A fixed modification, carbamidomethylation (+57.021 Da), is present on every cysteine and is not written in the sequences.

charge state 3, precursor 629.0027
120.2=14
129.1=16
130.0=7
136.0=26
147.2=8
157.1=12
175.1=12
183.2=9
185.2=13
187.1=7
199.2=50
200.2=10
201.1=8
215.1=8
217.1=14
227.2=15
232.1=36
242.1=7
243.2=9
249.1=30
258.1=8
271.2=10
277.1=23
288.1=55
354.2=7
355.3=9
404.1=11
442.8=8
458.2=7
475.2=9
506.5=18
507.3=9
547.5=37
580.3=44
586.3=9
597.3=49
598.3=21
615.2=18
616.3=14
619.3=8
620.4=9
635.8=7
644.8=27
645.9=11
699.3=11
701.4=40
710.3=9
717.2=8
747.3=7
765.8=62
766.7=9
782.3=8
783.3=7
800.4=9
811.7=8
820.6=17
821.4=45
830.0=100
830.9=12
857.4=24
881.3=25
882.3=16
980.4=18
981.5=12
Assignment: LIQELEFQLRPGNDGR 99%
Modified residues: none
Elemental formula: C82H133N25O26
Monoisotopic mass: 1883.9854 Da
Mass error: +0.5 ppm
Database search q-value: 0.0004
From protein: LD40589p (Dmel\CG9839, Q9VHL1)
Position in protein: 443-458
Organism: Drosophila melanogaster
Precursor neutral mass: 1883.986 Da
Peaks accounted for: {"120.2": "imm F", "157.1": "y1-H2O", "175.1": "y1", "199.2": "a2", "215.1": "y2-NH3", "227.2": "b2", "232.1": "y2", "355.3": "b3", "442.8": "y8^2+", "580.3": "y10^2+", "597.3": "b5", "598.3": "b5 isotope", "615.2": "y6", "644.8": "y11^2+", "701.4": "y12^2+", "765.8": "y13^2+", "830.0": "y14^2+"}

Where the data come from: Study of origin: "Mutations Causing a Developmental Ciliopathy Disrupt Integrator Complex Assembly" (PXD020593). The study's record names Drosophila melanogaster and Homo sapiens. The digesting enzyme was trypsin. MS/MS acquired on Orbitrap Fusion. The fragment scans are low resolution (about ±0.5 m/z).